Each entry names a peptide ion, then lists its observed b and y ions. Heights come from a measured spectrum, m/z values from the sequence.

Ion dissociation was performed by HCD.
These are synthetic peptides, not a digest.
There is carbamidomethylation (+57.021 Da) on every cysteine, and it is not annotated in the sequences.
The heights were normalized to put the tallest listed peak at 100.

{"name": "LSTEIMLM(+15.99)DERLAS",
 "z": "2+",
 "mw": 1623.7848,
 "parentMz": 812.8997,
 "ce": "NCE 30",
 "mass_to_charge": [177.087, 201.123, 302.171, 431.214, 446.272, 475.734, 541.254, 575.315, 597.797, 668.318, 675.338, 690.342, 788.422, 837.377, 950.461, 1081.502, 1194.586, 1323.628, 1335.628, 1424.676, 1511.708],
 "h": [4, 20, 6, 57, 18, 2, 2, 36, 2, 14, 10, 32, 3, 55, 69, 100, 36, 13, 5, 6, 5],
 "annotation": ["y2", "b2", "b3", "b4", "y4", "y8 2+", "y9 2+", "y5", "y10 2+", "b11 2+", "b6", "y6", "b7", "y7", "y8", "y9", "y10", "y11", "b11", "y12", "y13"]}

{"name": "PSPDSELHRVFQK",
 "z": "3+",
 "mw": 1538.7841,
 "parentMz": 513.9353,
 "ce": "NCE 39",
 "mass_to_charge": [147.113, 185.092, 275.171, 282.145, 339.208, 407.738, 422.240, 464.280, 521.308, 572.317, 629.831, 677.409, 678.357, 697.347, 721.873, 814.468, 927.552, 1056.595, 1143.627, 1258.654],
 "h": [55, 100, 15, 6, 7, 6, 15, 7, 10, 43, 33, 27, 53, 5, 32, 56, 26, 13, 20, 23],
 "annotation": ["y1", "b2", "y2", "b3", "y5 2+", "y6 2+", "y3", "y7 2+", "y4", "y9 2+", "y10 2+", "y5", "y11 2+", "b12 2+", "y12 2+", "y6", "y7", "y8", "y9", "y10"]}

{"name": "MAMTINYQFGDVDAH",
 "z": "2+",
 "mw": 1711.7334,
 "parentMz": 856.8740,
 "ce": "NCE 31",
 "mass_to_charge": [156.077, 203.085, 227.114, 334.125, 342.141, 435.173, 441.209, 526.228, 548.257, 556.236, 583.249, 613.258, 662.300, 760.326, 825.363, 888.385, 953.422, 1051.448, 1165.491, 1278.575, 1379.623, 1510.663],
 "h": [80, 100, 46, 40, 50, 50, 36, 2, 7, 16, 2, 68, 9, 82, 13, 24, 2, 50, 86, 29, 21, 4],
 "annotation": ["y1", "b2", "y2", "b3", "y3", "b4", "y4", "y9 2+", "b5", "y5", "y10 2+", "y6", "b6", "y7", "b7", "y8", "b8", "y9", "y10", "y11", "y12", "y13"]}

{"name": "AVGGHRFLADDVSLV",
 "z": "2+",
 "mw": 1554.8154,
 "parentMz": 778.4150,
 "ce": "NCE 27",
 "mass_to_charge": [118.086, 171.113, 228.134, 231.170, 285.156, 318.202, 417.271, 419.738, 422.215, 455.256, 512.770, 532.298, 570.283, 619.817, 636.341, 647.325, 663.333, 664.852, 693.362, 718.362, 719.875, 725.384, 742.896, 838.468, 909.505, 1024.532, 1134.615, 1139.559, 1238.628, 1325.660, 1385.717, 1438.744],
 "h": [1, 3, 1, 14, 1, 5, 1, 2, 2, 4, 10, 1, 82, 55, 1, 1, 100, 1, 3, 1, 22, 2, 1, 7, 5, 6, 1, 13, 13, 10, 2, 1],
 "annotation": ["y1", "b2", "b3", "y2", "b4", "y3", "y4", "b8 2+", "b5", "b9 2+", "b10 2+", "y5", "b11 2+", "b12 2+", "y11 2+", "y6", "b13 2+", "y12 2+", "y13 2+", "y7", "b14 2+", "b7", "y14 2+", "b8", "b9", "b10", "y10", "b11", "b12", "b13", "y13", "b14"]}

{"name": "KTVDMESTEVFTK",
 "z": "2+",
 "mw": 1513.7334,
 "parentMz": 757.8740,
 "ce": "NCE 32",
 "mass_to_charge": [147.113, 230.150, 248.160, 329.218, 395.229, 444.245, 494.297, 575.286, 623.340, 704.328, 724.388, 811.420, 892.408, 940.462, 1021.451, 1071.503, 1120.519, 1186.530, 1267.588, 1285.598, 1368.635, 1386.646],
 "h": [69, 56, 100, 22, 88, 43, 46, 19, 16, 35, 17, 46, 19, 53, 53, 55, 65, 88, 44, 81, 23, 70],
 "annotation": ["y1", "b2", "y2", "b3", "y3", "b4", "y4", "b5", "y5", "b6", "y6", "y7", "b8", "y8", "b9", "y9", "b10", "y10", "b11", "y11", "b12", "y12"]}

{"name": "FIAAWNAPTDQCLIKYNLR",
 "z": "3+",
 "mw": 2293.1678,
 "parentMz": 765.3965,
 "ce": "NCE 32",
 "mass_to_charge": [175.119, 261.160, 288.203, 332.197, 402.246, 403.234, 565.309, 589.313, 604.334, 661.848, 693.404, 703.356, 712.372, 760.898, 796.417, 806.488, 853.438, 919.572, 946.478, 946.972, 981.996, 1017.515, 1079.603, 1207.662, 1520.789],
 "h": [19, 49, 5, 46, 9, 12, 21, 3, 7, 9, 27, 5, 11, 100, 42, 12, 32, 5, 18, 22, 10, 16, 9, 8, 21],
 "annotation": ["y1", "b2", "y2", "b3", "y3", "b4", "y4", "b5", "y9 2+", "y10 2+", "y5", "b6", "y11 2+", "y12 2+", "y13 2+", "y6", "y14 2+", "y7", "y15 2+", "b16 2+", "y16 2+", "y17 2+", "y8", "y9", "y12"]}

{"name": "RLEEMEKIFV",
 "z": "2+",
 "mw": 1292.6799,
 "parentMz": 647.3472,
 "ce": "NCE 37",
 "mass_to_charge": [118.086, 265.155, 399.235, 515.273, 528.278, 588.808, 659.318, 788.361, 916.456, 1029.540],
 "h": [4, 28, 11, 25, 26, 5, 38, 100, 87, 8],
 "annotation": ["y1", "y2", "b3", "b8 2+", "b4", "b9 2+", "b5", "b6", "b7", "b8"]}

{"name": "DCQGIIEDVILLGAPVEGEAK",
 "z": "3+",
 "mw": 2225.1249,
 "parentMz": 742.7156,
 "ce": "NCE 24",
 "mass_to_charge": [147.113, 218.150, 276.065, 365.193, 400.711, 404.214, 461.145, 574.229, 687.313, 729.378, 800.415, 816.356, 857.436, 931.383, 970.520, 1030.451, 1083.604, 1143.535, 1256.619],
 "h": [4, 5, 6, 5, 6, 4, 8, 11, 5, 35, 18, 4, 100, 8, 22, 22, 10, 24, 7],
 "annotation": ["y1", "y2", "b2", "y7 2+", "y8 2+", "y4", "b4", "b5", "b6", "y7", "y8", "b7", "y9", "b8", "y10", "b9", "y11", "b10", "b11"]}